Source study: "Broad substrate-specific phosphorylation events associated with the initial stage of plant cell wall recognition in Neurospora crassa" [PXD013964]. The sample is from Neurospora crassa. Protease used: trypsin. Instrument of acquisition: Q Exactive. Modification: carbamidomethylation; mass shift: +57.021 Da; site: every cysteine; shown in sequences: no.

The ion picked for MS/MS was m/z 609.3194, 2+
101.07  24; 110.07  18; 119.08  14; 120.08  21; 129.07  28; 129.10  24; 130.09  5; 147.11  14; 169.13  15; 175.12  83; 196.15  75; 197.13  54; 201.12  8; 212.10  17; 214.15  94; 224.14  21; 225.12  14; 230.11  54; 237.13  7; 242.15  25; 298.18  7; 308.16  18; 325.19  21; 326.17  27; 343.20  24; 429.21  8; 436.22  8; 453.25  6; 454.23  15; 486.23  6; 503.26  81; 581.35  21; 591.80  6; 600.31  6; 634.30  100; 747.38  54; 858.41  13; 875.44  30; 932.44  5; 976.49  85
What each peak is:
| m/z | ion |
|---|---|
| 175.12 | y1 +R |
| 503.26 | y5 |
| 634.30 | y6 +M |
| 747.38 | y7 +L |
| 875.44 | y8 +Q |
| 976.49 | y9 +T |
| 242.15 | b2 +QI |
| 343.20 | b3 +T |
| 486.23 | y5-NH3 |
| 858.41 | y8-NH3 |
| 224.14 | b2-H2O |
| 225.12 | b2-NH3 |
| 325.19 | b3-H2O |
| 326.17 | b3-NH3 |
| 453.25 | b4-H2O |
| 454.23 | b4-NH3 |
| 101.07 | a1 |
| 214.15 | a2 |
| 600.31 | precursor-H2O²⁺ |
| 212.10 | int. TQ-H2O |
| 230.11 | int. TQ |
Suggested sequence: QITQLMGGVDR (0.99)
Mods: none
Molecular formula: C50H88N16O17S
Calculated mass: 1216.6234 Da
Precursor mass error: +0.7 ppm
Cleavages seen: 6 of 10
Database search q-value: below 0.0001
Protein: 2,3-bisphosphoglycerate-independent phosphoglycerate mutase (emp-6, Q7S5B2)
Protein's organism: Neurospora crassa
Observed mass: 1216.624 Da
Stretches of unproven order: Q1-I2, G7-D10